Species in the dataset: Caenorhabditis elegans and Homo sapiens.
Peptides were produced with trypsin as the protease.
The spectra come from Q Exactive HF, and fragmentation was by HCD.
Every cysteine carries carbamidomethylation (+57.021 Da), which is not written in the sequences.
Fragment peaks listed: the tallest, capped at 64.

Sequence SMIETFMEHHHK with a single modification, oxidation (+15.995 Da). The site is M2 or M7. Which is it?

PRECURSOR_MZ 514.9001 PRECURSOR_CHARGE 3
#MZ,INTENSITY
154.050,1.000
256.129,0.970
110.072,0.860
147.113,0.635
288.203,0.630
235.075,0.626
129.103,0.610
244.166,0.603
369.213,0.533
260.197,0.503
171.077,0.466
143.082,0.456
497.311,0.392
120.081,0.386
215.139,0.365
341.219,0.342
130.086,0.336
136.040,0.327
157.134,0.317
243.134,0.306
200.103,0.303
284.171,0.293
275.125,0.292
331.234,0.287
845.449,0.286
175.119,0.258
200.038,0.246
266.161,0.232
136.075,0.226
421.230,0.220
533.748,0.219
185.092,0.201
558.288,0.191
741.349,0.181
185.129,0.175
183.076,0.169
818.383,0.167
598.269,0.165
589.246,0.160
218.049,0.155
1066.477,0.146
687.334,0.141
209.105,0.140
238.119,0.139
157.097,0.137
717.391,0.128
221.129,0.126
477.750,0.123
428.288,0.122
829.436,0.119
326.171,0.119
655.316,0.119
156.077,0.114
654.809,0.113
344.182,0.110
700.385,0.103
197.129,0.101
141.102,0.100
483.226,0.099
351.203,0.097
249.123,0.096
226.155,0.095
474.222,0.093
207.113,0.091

Position of the modification: M2. Written out: SM[+15.9949]IETFMEHHHK. ion(s): b2 at 235.075, y8^2 at 533.748 and y9^2 at 598.269 | fits: M2 | does not fit: M7.

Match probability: 0.99
What each peak is:
  147.113 y1
  284.171 y2
  421.230 y3
  558.288 y4
  687.334 y5
  483.226 y7^2
  1066.477 y8
  533.748 y8^2
  598.269 y9^2
  654.809 y10^2
  235.075 b2
  129.103 y1-18
  130.086 y1-17
  266.161 y2-18
  474.222 y7-18^2
  171.077 b2-64
  326.171 internal-IET-18
  344.182 internal-IET
  110.072 H immonium
  120.081 F immonium
  655.316 y10^2+i